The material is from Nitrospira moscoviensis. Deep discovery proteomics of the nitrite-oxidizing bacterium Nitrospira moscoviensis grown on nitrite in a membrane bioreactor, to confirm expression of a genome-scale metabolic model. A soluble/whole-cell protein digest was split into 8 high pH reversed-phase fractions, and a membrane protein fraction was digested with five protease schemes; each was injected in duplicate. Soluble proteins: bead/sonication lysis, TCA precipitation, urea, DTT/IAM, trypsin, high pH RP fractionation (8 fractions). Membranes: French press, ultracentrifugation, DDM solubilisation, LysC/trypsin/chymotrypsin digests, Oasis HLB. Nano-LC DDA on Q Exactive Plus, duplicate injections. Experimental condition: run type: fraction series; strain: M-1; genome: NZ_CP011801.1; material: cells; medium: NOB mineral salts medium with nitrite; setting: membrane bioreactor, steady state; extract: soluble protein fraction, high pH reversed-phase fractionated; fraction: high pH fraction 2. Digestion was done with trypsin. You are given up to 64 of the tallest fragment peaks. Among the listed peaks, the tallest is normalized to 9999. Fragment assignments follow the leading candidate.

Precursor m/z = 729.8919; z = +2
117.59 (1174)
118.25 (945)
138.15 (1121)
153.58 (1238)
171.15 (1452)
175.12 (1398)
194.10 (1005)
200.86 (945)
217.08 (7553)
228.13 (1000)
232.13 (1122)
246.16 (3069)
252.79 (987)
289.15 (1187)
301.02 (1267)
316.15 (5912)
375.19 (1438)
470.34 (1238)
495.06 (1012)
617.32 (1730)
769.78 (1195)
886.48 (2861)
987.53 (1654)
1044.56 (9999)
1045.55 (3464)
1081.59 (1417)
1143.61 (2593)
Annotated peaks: y1 (175.12), b2 (217.08), y2 (246.16), b3 (316.15), y3 (375.19), y5 (617.32), y8 (886.48), y9 (987.53), y10 (1044.56)
Putative peptide: TDVVGTGVLLEEAR
Confidence: 99%
Chemical formula: C62H107N17O23
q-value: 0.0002
From protein: dTDP-glucose 4,6-dehydratase (rmlB, A0A0K2GGY4)
Protein's organism: Nitrospira moscoviensis
Neutral mass: 1457.769 Da
Residues the ladder does not order: T1-D2, G7-L9, L10-E11